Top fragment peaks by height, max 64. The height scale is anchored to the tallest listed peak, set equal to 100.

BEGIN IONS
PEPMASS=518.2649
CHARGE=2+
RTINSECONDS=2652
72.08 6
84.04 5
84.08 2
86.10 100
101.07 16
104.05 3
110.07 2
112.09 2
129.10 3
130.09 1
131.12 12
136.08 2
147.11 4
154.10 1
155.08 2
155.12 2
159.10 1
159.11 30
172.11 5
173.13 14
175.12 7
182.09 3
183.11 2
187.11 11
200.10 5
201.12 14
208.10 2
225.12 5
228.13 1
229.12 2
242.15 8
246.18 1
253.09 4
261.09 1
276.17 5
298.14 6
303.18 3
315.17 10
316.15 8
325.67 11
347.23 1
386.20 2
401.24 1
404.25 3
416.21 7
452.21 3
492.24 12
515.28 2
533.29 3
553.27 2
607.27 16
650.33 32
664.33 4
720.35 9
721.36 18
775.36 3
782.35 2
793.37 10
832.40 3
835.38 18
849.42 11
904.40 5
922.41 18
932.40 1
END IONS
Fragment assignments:
- 72.08: immonium V
- 84.04: immonium E-H2O
- 84.08: immonium K-NH3
- 101.07: immonium Q
- 104.05: immonium M
- 112.09: immonium R-NH3
- 159.11: a2
- 175.12: y1
- 187.11: b2
- 298.14: b3-NH3
- 315.17: b3
- 325.67: y5 2+
- 386.20: b4
- 416.21: y7-H2O 2+
- 650.33: y5
- 721.36: y6
- 832.40: y7-NH3
- 849.42: y7
Best candidate: SVQAAM(+15.99)EKR [0.65]
Measured neutral mass: 1034.515 Da
Likely co-fragmented peptide: LSDLDSETR, charge 2, m/z 518.25; its peaks: b2 201.12, y2 276.17, b3 316.15, y4 492.24, y5 607.27, y6 720.35, y7 835.38, y8 922.41

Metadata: The study's record names Homo sapiens and Mus musculus. The digestion used trypsin. Instrument for these spectra: Q Exactive.